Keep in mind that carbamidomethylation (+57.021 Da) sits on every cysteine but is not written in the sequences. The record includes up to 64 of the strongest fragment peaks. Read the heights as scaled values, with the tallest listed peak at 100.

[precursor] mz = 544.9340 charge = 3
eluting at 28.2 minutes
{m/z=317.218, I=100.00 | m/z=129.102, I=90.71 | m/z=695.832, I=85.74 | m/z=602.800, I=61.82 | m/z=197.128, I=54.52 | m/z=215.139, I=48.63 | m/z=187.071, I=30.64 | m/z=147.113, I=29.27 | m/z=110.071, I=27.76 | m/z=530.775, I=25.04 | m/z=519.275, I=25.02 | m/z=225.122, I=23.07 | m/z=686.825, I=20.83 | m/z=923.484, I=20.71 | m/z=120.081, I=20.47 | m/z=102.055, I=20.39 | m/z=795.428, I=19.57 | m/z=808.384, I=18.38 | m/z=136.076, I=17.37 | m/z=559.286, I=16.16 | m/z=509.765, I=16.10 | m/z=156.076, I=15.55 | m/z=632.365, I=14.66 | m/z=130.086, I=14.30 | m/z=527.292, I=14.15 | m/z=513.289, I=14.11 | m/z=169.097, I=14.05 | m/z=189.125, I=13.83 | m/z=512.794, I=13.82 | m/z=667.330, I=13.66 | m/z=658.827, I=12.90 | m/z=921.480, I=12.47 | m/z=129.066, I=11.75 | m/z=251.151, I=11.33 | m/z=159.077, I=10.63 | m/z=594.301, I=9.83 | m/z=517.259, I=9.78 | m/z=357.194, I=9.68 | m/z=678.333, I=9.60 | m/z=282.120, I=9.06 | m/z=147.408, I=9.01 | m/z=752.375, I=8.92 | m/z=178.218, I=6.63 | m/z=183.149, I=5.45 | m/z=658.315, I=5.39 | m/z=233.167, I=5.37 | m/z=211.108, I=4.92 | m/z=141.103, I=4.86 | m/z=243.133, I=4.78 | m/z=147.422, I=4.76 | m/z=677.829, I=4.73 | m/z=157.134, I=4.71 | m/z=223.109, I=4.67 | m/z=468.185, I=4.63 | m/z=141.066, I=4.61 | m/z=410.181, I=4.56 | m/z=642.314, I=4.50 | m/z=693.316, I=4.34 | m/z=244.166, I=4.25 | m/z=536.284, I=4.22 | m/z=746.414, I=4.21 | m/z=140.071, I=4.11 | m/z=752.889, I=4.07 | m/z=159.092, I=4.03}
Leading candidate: ELGESGHQYLSDGLK
Certainty: very high
Mods: none | Error: +0.6 ppm | Backbone bonds with an ion: 11 of 14 | Observed mass: 1631.780 Da | Specificity: one end was not made by the enzyme | Residues whose order the peaks leave open: G3-E4, S11-D12, G13-L14
What each peak is: y1 at 147.11; y3 at 317.22; y5 at 519.28; y6 at 632.37; y7 at 795.43; y8 at 923.48; y9²⁺ at 530.78; y10²⁺ at 559.29; y11²⁺ at 602.80; y13²⁺ at 695.83; y14²⁺ at 752.38; b2 at 243.13; y1-H2O at 129.10; y1-NH3 at 130.09; y12-H2O²⁺ at 658.32; y13-H2O²⁺ at 686.83; b2-H2O at 225.12; a1 at 102.06; a2 at 215.14; int. GE-CO at 159.08; int. GE at 187.07; int. SGH at 282.12; int. SGHQ at 410.18; H immonium at 110.07; Y immonium at 136.08; y14²⁺ iso1 at 752.89

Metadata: The sample: run type: standard; material: synthetic tryptic peptide pool. Instrument: Orbitrap Fusion ETD; fragmentation: HCD. Sample: chemically synthesised peptides.